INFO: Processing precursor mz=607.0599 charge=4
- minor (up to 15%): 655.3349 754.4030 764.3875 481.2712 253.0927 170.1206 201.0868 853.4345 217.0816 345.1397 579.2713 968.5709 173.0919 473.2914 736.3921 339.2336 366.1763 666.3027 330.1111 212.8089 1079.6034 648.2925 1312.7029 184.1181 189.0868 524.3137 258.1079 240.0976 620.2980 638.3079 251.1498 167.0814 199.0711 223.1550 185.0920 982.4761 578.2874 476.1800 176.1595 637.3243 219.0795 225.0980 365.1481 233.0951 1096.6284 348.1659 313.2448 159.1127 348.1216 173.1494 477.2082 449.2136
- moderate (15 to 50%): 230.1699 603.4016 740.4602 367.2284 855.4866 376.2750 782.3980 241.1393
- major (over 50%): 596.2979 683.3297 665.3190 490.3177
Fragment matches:
173.0919	int(AE-CO)
184.1181	b1^2
189.0868	int(SE-CO)
199.0711	int(SE-H2O)
201.0868	int(AE)
217.0816	int(SE)
223.1550	int(HL-CO)
225.0980	int(DH-CO)
230.1699	cleaved tag
240.0976	int(EQ-H2O)
241.1393	b2^2
251.1498	int(HL)
253.0927	int(DH)
258.1079	int(EQ)
330.1111	int(AEM[Oxidation]-H2O)
339.2336	a1
345.1397	int(SEQ)
348.1216	int(AEM[Oxidation])
366.1763	int(IDH)
367.2284	b1
376.2750	y1
473.2914	y2-NH3
481.2712	b2
490.3177	y2
578.2874	b3-H2O
579.2713	b3-NH3
596.2979	b3
603.4016	y3
740.4602	y4
855.4866	y5
968.5709	y6
1079.6034	y7-NH3
1096.6284	y7
1312.7029	y9
Candidate: [TMT6plex]-HNDAVAEM[Oxidation]SEQIDHLNK[TMT6plex] (confidence 98%)
Modified residues: a TMT 6/10/11-plex tag on the N-terminus, oxidation on M8 and a TMT 6/10/11-plex tag on K17 | Elemental formula: C96[13C]8H167N27[15N]2O35S | Calculated mass: 2424.2109 Da | Error: -0.2 ppm | Explained intensity: 63% | Bond coverage: 11 of 16

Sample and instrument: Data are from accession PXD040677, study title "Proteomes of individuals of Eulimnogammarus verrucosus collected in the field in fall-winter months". Experimental condition: organism: Eulimnogammarus verrucosus; material: whole body; setting: lake littoral, field collected. Protease for the digest: trypsin. What were the spectra measured on? Q Exactive HF. The software merged each recognised isotope cluster into one peak at charge 1.